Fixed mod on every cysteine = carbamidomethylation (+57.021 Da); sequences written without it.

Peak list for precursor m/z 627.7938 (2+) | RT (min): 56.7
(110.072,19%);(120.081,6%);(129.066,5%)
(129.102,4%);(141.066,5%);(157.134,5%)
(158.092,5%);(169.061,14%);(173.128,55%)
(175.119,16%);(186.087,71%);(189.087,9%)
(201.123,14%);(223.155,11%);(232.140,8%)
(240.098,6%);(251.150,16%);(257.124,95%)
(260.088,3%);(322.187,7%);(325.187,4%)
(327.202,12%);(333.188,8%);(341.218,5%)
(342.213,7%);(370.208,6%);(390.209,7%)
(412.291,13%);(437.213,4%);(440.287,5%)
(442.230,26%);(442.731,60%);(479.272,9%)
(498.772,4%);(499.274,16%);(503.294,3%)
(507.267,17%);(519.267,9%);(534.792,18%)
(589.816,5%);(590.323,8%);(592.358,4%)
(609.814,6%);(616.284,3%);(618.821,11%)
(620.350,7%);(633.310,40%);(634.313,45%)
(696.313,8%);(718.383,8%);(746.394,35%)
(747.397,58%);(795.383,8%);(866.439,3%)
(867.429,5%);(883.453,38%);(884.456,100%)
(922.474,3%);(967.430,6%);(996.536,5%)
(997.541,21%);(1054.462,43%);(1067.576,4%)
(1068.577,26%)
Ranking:
#1 TVSGDVCVFDR | 90%
Mods: only the fixed ones
Monoisotopic mass: 1253.5710 Da
Precursor mass error: +1.6 ppm
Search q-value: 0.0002
From protein: Nucleosome remodeling subunit caf1 nurf55 msi1 (A0A0F7SRT9)
Species: Phaffia rhodozyma
Order not fixed by the main ion series: T1-V2, G4-D5, C7-V8, F9-D10
Ion assignments:
m/z 173.128: a2
m/z 1054.462: y9
m/z 175.119: y1
m/z 201.123: b2
m/z 696.313: y5
m/z 795.383: y6
m/z 120.081: imm. F
m/z 967.430: y8
m/z 158.092: y1-NH3
m/z 437.213: y3
Probable second peptide in the scan: GQAIHINWTGR/2 at m/z 626.83, with b2 186.087, y2 232.140, b3 257.124, y3 333.188, b4 370.208, b5 507.267, y4 519.267, b6 620.350, y5 633.310, y6 746.394, y7 883.453, y8 996.536, y9 1067.576

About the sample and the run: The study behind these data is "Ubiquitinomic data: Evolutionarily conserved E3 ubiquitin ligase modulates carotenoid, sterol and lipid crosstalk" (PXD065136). Sample from Phaffia rhodozyma. Sample details: strain: CBS 6938; genotype: wild type; material: cells; time: 12 h culture; extract: K-ε-GG ubiquitin remnant peptide enrichment. For digestion, trypsin was used. Run on Q Exactive HF-X, fragmented with HCD.